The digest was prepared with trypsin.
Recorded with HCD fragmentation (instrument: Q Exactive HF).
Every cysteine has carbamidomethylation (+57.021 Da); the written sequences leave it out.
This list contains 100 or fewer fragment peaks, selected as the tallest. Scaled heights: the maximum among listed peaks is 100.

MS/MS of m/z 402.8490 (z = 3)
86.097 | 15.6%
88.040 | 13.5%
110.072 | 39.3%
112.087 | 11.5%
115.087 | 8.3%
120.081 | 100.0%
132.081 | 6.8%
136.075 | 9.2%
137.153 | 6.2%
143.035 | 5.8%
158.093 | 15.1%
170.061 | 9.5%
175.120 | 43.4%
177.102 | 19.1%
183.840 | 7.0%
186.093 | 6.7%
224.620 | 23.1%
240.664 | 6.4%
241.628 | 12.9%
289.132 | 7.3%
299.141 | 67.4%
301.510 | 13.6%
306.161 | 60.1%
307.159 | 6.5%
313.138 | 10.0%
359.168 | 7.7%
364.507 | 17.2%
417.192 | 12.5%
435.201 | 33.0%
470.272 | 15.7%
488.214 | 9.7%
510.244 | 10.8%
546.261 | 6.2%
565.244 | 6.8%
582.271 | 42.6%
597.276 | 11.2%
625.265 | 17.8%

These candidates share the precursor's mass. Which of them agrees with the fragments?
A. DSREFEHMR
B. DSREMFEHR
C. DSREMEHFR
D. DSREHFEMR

Option D, DSREHFEMR. A count of matched b and y ions gives 5 for A, 4 for B, 4 for C and 9 for D.

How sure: 0.99
Peak identities: [(175.120, "y1"), (306.161, "y2"), (435.201, "y3"), (582.271, "y4"), (546.261, "y8^2+"), (364.507, "y8^3+"), (359.168, "b3"), (488.214, "b4"), (625.265, "b5"), (313.138, "b5^2+"), (158.093, "y1-17"), (289.132, "y2-17"), (417.192, "y3-18"), (565.244, "y4-17"), (88.040, "a1"), (597.276, "a5"), (510.244, "int(SREH)"), (110.072, "imm. H"), (112.087, "imm. R-17"), (120.081, "imm. F")]